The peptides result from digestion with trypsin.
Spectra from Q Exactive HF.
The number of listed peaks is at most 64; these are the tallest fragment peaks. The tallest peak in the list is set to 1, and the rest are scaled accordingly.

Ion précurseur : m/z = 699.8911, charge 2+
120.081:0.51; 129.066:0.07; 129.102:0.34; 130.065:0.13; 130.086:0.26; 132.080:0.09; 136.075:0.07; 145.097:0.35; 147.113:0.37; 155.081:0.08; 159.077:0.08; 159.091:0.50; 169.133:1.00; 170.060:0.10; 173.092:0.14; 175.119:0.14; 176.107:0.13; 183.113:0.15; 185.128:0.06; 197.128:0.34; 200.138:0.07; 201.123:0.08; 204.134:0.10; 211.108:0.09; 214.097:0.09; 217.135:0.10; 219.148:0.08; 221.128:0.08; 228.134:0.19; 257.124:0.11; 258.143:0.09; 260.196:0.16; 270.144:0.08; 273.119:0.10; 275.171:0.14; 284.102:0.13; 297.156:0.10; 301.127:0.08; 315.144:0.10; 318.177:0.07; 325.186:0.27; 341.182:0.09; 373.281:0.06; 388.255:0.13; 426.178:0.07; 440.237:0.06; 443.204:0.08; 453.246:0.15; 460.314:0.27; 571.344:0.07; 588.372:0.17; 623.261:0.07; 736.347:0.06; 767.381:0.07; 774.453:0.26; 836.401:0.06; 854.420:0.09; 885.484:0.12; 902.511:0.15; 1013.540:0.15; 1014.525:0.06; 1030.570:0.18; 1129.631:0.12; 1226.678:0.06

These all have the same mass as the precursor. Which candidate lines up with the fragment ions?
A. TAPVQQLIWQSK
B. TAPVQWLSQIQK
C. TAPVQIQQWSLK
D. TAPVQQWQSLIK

Best fit: D
Totals of matched b and y ions: 8 for A, 9 for B, 8 for C and 12 for D.

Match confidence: confident, 99%
Annotated peaks: {"y1": 147.11, "y2": 260.20, "y3": 373.28, "y4": 460.31, "y5": 588.37, "y6": 774.45, "y7": 902.51, "y8": 1030.57, "y9": 1129.63, "y10": 1226.68, "b2": 173.09, "b3": 270.14, "y1-H2O": 129.10, "y1-NH3": 130.09, "y5-NH3": 571.34, "y7-NH3": 885.48, "y8-NH3": 1013.54, "b2-H2O": 155.08, "a2": 145.10, "int. PVQ": 325.19, "int. QQW": 443.20, "int. PVQQ": 453.25, "int. PVQQWQ": 767.38, "imm. W": 159.09}